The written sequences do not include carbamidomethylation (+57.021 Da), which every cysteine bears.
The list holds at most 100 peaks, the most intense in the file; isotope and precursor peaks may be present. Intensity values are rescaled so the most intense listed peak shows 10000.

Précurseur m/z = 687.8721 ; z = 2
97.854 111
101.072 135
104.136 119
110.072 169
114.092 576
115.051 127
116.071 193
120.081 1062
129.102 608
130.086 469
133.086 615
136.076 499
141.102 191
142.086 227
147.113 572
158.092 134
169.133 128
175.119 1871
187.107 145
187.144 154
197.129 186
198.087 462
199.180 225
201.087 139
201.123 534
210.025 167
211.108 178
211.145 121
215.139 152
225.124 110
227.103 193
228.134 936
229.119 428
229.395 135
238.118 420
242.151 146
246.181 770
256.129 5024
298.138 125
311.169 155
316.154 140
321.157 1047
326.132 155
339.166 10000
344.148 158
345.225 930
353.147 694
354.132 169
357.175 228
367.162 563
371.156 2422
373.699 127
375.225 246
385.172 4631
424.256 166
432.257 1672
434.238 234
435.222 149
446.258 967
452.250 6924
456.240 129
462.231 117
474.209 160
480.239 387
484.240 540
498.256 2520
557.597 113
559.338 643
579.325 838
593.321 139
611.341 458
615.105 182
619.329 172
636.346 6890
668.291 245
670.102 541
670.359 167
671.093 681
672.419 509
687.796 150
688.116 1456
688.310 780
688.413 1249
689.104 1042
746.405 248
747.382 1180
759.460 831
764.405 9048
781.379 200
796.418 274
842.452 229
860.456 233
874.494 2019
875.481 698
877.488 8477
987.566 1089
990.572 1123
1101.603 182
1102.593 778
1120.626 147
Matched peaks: 764.405: y6, 877.488: y7, 636.346: y5, 385.172: b3, 498.256: b4, 747.382: y6-NH3, 990.572: y8, 120.081: immonium F, 228.134: internal NL, 129.102: y1-H2O, 114.092: a1, 147.113: y1, 367.162: b3-H2O, 201.123: y2-NH3, 130.086: y1-NH3, 611.341: b5, 860.456: y7-NH3, 357.175: a3, 142.086: b1, 242.151: internal IQ, 101.072: immonium Q, 373.699: y6-H2O++, 462.231: y4-H2O
Best match: [Formyl]-IENLIQRDFAK (moderate)

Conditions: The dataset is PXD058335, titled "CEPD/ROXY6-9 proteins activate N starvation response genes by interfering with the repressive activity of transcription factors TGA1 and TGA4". This sample is of Arabidopsis thaliana origin. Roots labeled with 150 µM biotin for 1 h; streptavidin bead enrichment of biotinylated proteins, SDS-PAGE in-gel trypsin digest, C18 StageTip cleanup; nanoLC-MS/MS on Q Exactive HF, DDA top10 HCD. The sample: strain: Col-0; material: root; treatment: biotin 150 µM, 1 h; extract: streptavidin pull-down of biotinylated proteins. The digestion used trypsin. MS used: Q Exactive HF. Fragment peaks have been charge-reduced to 1+ wherever their charge could be determined.